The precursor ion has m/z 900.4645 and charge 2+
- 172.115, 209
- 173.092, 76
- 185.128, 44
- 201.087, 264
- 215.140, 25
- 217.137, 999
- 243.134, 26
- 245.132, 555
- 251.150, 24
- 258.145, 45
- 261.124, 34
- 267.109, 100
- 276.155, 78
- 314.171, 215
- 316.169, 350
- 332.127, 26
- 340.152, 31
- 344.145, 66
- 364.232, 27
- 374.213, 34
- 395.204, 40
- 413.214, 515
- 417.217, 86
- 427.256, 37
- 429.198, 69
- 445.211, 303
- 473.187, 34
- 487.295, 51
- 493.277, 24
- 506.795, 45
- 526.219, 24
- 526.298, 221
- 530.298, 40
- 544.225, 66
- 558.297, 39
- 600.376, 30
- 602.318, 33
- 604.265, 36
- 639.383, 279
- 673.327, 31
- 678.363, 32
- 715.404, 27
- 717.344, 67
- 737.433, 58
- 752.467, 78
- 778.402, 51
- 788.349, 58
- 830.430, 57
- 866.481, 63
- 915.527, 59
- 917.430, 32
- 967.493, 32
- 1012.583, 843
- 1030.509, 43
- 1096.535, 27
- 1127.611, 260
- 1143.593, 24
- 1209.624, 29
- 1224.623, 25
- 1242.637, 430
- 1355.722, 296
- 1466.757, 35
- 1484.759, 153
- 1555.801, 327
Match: MIAELDDPYILIHEK
Assignment confidence: 0.99
Elemental formula: C82H130N18O25S | Theoretical neutral mass: 1798.9175 Da | Bond coverage: 12 of 14 | Precursor neutral mass: 1798.914 Da | Stretches of unproven order: M1-I2, E14-K15
Ions assigned: 173.092 = int. AE-CO; 185.128 = int. IA; 201.087 = int. AE; 215.140 = int. EL-CO; 217.137 = a(2); 243.134 = int. EL; 245.132 = b(2); 251.150 = int. IH; 258.145 = y(2)-H2O; 261.124 = int. PY; 267.109 = int. HE; 276.155 = y(2); 314.171 = int. IAE; 316.169 = b(3); 344.145 = int. LDD; 364.232 = int. LIH; 395.204 = y(3)-H2O; 413.214 = y(3); 417.217 = a(4); 427.256 = int. IAEL; 429.198 = int. AELD; 445.211 = b(4); 473.187 = int. ELDD; 487.295 = int. PYIL; 493.277 = int. LIHE; 506.795 = y(8)++; 526.298 = y(4); 530.298 = a(5); 558.297 = b(5); 600.376 = int. PYILI; 639.383 = y(5); 673.327 = b(6); 678.363 = y(11)++; 737.433 = int. PYILIH; 752.467 = y(6); 778.402 = y(13)++; 788.349 = b(7); 915.527 = y(7); 1012.583 = y(8); 1127.611 = y(9); 1224.623 = y(10)-H2O; 1242.637 = y(10); 1355.722 = y(11); 1466.757 = y(12)-H2O; 1484.759 = y(12); 1555.801 = y(13)

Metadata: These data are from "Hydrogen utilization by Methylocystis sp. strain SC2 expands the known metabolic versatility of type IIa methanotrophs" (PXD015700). Organism(s): Methylocystis hydrogenophila. Sample conditions: strain: SC2; material: cells. Cleavage enzyme: trypsin. Instrument = Q Exactive.